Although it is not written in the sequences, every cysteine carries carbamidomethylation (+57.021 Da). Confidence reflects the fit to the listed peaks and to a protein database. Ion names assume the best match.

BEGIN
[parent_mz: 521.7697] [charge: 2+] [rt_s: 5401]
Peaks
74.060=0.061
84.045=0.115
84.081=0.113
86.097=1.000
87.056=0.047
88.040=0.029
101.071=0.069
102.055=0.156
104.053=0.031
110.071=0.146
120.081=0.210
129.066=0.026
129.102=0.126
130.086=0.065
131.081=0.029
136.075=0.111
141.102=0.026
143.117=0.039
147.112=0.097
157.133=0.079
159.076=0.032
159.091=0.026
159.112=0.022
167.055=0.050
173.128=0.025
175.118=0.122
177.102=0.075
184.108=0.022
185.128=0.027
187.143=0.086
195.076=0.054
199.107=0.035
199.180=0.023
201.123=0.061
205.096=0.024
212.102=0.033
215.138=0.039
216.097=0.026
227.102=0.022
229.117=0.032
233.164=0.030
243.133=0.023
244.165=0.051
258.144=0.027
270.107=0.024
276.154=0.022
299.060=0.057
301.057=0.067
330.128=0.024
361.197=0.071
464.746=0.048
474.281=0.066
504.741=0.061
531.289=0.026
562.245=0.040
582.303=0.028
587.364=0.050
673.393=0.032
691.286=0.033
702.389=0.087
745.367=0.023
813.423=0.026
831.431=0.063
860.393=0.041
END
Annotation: 175.118 is y1 +R | 361.197 is y2 +W | 474.281 is y3 +I | 587.364 is y4 +L | 702.389 is y5 +D | 831.431 is y6 +E | 464.746 is y7^2+ +P | 212.102 is b2 +NP | 813.423 is y6-H2O | 195.076 is b2-NH3 | 87.056 is a1 | 184.108 is a2 | 84.045 is imm(E-H2O) | 86.097 is imm(L/I) | 88.040 is imm(D) | 102.055 is imm(E) | 159.091 is imm(W)
Rank 1: NPEDLIWR, firm
Modifications: none
Theoretical neutral mass: 1041.5243 Da
Precursor error: +0.5 ppm
Intensity explained: 45%
Protein: Methylmalonyl-CoA mutase, mitochondrial (MMUT, A0A671UGK9)
Protein positions: 59-66
Order not shown by the fragments: none

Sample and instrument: The specimen is from Sparus aurata. Sample details: material: skin mucus; treatment: hypoxia. Protease for the digest: trypsin. The spectra were recorded on Q Exactive.